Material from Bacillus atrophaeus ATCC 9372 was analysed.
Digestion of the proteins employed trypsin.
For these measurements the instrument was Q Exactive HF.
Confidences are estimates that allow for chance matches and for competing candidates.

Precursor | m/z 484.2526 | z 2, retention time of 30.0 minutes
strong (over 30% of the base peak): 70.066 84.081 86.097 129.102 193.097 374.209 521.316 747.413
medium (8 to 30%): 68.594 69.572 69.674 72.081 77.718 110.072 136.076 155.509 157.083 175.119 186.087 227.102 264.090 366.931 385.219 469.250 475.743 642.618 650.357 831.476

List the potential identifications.
1. GYPEKFAR	99%

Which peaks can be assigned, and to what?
{"y1": 175.119, "y4": 521.316, "y5": 650.357, "y6": 747.413, "y6++": 374.209, "a2": 193.097, "parent-NH3++": 475.743, "internal PE": 227.102, "Imm-P": 70.066, "Imm-K-NH3": 84.081, "Imm-Y": 136.076}